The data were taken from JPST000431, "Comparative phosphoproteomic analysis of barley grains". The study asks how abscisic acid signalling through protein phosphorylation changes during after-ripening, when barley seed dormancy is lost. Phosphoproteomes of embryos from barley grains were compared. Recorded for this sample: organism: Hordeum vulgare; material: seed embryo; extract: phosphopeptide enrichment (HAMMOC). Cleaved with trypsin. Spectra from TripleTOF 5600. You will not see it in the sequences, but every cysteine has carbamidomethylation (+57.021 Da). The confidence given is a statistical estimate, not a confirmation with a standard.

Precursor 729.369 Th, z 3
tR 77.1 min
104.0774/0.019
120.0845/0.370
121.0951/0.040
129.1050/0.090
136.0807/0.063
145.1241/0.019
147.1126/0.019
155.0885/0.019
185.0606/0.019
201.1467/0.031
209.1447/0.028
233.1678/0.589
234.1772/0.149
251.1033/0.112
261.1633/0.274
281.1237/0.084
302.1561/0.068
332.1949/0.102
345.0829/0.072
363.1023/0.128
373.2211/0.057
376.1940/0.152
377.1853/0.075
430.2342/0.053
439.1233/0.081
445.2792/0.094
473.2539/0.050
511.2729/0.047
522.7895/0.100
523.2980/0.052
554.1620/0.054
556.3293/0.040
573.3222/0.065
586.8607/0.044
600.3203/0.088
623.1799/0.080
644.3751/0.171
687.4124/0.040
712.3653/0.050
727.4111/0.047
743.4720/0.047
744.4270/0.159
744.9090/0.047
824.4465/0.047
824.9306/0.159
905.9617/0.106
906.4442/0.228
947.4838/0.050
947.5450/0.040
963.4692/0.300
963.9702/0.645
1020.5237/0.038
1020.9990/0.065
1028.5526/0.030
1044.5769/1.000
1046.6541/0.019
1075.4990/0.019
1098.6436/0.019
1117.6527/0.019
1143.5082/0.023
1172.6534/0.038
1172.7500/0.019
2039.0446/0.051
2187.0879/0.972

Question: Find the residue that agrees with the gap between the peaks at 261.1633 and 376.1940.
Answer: Peak-to-peak difference 115.0307; matches aspartate (D), residue mass 115.0269.

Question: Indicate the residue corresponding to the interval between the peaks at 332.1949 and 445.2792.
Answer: The match is leucine or isoleucine (L/I): gap 113.0843, residue mass 113.0841.

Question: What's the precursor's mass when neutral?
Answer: It is 2185.085 Da, since (m/z − 1.00728) × 3 gives that value.

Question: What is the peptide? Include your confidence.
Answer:
1) FLDYCDSLKPGFVAQLNAK [secure, 99%]

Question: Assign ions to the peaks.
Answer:
147.1126: y1
332.1949: y3
445.2792: y4
644.3751: y6
947.5450: y9
1044.5769: y10
522.7895: y10++
744.4270: y14++
824.4465: y15++
905.9617: y16++
963.4692: y17++
2039.0446: y18
261.1633: b2
376.1940: b3
1020.5237: b18++
233.1678: a2
554.1620: int DYCD
600.3203: int PGFVAQ
963.9702: y17++ 13C

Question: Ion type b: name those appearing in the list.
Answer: b2, b3 and b18.